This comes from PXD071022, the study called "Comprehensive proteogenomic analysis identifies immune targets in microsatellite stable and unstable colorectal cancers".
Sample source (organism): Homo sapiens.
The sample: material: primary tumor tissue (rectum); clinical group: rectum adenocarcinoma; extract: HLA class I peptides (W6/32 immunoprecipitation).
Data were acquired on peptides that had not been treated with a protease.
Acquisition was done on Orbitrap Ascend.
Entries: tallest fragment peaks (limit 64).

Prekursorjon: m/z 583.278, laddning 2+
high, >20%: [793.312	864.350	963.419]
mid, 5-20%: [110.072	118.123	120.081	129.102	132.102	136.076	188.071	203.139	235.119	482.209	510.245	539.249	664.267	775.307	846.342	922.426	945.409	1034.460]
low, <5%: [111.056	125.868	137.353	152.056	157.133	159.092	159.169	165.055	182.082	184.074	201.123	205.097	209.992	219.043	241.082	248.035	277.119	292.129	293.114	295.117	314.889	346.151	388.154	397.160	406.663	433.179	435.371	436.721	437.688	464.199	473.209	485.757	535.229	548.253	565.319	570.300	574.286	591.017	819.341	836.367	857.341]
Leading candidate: HPENGEEAVAL
Confidence: 99%
Mods: none; Monoisotopic mass: 1164.5411 Da; Backbone bonds with an ion: 7 of 10; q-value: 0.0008; Source protein: Zinc finger and SCAN domain-containing protein 32 (ZSCAN32, Q9NX65); Protein positions: 101-111; Neutral mass: 1164.541 Da
Identified fragments:
  110.07 H immonium
  132.10 y1
  203.14 y2
  235.12 b2
  346.15 b3-H2O
  388.15 b7-H2O++
  397.16 b7++
  473.21 b9-H2O++
  482.21 b9++
  535.23 b5
  664.27 b6
  775.31 b7-H2O
  793.31 b7
  846.34 b8-H2O
  864.35 b8
  945.41 b9-H2O
  963.42 b9
  1034.46 b10